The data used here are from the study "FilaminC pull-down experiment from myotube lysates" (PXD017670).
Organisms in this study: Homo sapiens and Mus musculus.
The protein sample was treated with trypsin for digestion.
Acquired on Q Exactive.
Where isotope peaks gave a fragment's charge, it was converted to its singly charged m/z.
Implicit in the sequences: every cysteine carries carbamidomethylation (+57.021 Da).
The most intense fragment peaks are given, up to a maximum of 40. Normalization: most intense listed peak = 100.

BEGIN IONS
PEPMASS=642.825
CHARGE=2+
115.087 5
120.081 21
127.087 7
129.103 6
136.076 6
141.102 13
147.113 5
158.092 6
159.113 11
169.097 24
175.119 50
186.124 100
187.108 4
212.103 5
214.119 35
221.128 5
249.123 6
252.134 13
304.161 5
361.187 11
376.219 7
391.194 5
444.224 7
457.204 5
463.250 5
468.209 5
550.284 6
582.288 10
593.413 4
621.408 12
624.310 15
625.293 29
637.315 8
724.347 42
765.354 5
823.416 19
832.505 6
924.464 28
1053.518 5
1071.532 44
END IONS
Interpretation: NVFTVSSSSTQK, firm
Modified residues: none
Elemental formula: C54H89N15O21
Share of listed intensity explained: 66%
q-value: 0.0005
From protein: Uncharacterized protein C4orf54 homolog (E0CYV9)
Measured neutral mass: 1283.635 Da
Order not shown by the fragments: N1-V2, T10-Q11
Labelled peaks:
- immonium F, 120.081
- y1-H2O+, 129.103
- y1+, 147.113
- internal VS-CO, 159.113
- internal VS-H2O, 169.097
- a2+, 186.124
- internal VS, 187.108
- b2+, 214.119
- internal FT-CO, 221.128
- internal FT, 249.123
- b3+, 361.187
- y3+, 376.219
- b4-H2O+, 444.224
- y4+, 463.250
- y5+, 550.284
- y6+, 637.315
- y7+, 724.347
- y8+, 823.416
- y9+, 924.464
- y10-H2O+, 1053.518
- y10+, 1071.532